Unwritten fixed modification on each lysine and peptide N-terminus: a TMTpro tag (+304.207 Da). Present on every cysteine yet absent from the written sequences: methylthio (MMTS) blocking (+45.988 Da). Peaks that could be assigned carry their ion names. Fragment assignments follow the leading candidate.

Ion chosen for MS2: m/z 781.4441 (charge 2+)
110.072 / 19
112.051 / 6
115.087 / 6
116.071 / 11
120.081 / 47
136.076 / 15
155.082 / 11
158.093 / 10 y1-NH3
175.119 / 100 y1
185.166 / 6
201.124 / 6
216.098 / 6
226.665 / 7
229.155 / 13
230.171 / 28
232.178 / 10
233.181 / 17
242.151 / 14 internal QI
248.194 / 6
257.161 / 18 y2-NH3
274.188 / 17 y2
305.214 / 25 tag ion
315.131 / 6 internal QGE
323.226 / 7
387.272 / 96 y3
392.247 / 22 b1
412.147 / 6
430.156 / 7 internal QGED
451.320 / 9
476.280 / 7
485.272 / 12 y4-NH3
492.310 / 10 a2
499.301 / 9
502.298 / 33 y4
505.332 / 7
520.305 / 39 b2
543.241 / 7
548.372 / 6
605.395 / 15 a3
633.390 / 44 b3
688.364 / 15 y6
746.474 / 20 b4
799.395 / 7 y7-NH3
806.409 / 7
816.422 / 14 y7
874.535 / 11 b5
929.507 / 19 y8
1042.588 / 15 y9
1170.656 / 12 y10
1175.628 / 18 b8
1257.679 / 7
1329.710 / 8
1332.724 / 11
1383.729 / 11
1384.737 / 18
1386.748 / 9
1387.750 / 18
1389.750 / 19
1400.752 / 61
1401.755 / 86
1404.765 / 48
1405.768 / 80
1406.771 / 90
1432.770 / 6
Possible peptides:
1. SQILQGEDIVR (99%)
Modified residues: only the fixed ones
Elemental formula: C61[13C]7H117N17[15N]2O22
Bond coverage: 9 of 10
From protein: Apoptosis inhibitor 5 (API5, Q9BZZ5)
Species: Homo sapiens
Specificity: one end was not made by the enzyme

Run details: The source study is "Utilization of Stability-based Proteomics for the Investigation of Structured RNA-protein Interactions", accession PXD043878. The sample material stems from Homo sapiens. Conditions of this sample: strain: LNCaP; material: nuclear lysate. Protease used: trypsin. Which instrument and fragmentation? Orbitrap Exploris 480 and HCD.